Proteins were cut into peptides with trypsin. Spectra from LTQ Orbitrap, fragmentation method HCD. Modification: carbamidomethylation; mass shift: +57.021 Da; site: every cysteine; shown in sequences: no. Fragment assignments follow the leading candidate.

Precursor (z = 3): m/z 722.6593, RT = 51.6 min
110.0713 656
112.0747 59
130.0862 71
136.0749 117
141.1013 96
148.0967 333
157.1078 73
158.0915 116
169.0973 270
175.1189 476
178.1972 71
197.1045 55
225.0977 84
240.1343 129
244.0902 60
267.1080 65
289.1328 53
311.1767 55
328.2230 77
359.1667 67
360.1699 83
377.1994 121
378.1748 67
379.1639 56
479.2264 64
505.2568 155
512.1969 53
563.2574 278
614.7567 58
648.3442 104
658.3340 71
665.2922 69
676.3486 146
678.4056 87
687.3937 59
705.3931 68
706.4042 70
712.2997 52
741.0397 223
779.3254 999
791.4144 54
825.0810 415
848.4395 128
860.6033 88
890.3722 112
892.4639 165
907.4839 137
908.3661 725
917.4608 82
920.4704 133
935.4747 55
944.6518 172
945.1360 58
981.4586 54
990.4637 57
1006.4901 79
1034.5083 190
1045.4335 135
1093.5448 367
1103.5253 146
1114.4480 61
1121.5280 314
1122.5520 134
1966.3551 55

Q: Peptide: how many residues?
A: 20 residues.

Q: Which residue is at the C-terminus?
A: Arginine (R).

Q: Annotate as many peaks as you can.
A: {"175.1189": "y1", "377.1994": "y3", "505.2568": "y5", "665.2922": "y6", "779.3254": "y8", "908.3661": "y9", "1045.4335": "y10", "990.4637": "y18^2", "244.0902": "b3", "563.2574": "b5", "676.3486": "b6", "920.4704": "b8", "1034.5083": "b9", "1121.5280": "b10", "157.1078": "y1-H2O", "158.0915": "y1-NH3", "289.1328": "y2-NH3", "360.1699": "y3-NH3", "890.3722": "y9-H2O", "1114.4480": "y11-H2O", "614.7567": "y12-H2O^2", "981.4586": "y18-H2O^2", "658.3340": "b6-H2O", "1103.5253": "b10-H2O", "648.3442": "a6", "892.4639": "a8", "1093.5448": "a10", "197.1045": "internal SH-CO", "225.0977": "internal SH", "267.1080": "internal HE", "110.0713": "immonium H", "136.0749": "immonium Y"}

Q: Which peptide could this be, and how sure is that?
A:
1. ADGYRIPFNSHEGGCGAAMR: 99%

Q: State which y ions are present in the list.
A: y1, y3, y5, y6, y8, y9, y10 and y18.